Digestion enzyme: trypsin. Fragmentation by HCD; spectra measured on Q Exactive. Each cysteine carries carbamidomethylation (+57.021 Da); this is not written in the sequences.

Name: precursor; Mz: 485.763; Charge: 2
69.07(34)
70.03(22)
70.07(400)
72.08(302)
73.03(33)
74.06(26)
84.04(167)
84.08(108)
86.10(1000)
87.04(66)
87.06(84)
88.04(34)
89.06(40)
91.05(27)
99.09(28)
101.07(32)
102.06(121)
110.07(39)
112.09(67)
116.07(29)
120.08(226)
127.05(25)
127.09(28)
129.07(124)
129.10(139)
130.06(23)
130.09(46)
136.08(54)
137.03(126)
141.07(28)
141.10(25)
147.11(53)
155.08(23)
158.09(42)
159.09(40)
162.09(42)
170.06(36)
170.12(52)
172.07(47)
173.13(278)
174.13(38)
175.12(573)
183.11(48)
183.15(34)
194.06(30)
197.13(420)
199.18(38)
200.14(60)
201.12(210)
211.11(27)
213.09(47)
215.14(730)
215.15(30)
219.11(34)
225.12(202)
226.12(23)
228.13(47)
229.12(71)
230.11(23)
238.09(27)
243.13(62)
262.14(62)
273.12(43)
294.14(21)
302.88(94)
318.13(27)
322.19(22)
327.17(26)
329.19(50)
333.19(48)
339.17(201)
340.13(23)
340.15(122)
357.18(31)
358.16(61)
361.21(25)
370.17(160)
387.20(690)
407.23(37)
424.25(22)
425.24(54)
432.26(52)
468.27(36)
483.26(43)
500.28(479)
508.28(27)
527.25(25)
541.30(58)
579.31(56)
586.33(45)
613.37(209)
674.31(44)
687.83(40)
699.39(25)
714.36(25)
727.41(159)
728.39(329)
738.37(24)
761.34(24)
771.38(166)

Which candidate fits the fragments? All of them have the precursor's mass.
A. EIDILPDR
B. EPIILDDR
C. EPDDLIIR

Answer: A
Matches among the b and y ions: 7 for A, 1 for B and 1 for C.

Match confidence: secure
Fragment annotation: 70.07 is imm. P; 84.04 is imm. E-H2O; 86.10 is imm. L/I; 88.04 is imm. D; 102.06 is a_1; 112.09 is imm. R-NH3; 158.09 is y_1-NH3; 175.12 is y_1; 201.12 is int. ID-CO; 213.09 is int. PD; 215.14 is a_2; 225.12 is b_2-H2O; 229.12 is int. ID; 243.13 is b_2; 273.12 is y_2-NH3; 340.15 is b_3-H2O; 358.16 is b_3; 370.17 is y_3-NH3; 387.20 is y_3; 483.26 is y_4-NH3; 500.28 is y_4; 613.37 is y_5; 728.39 is y_6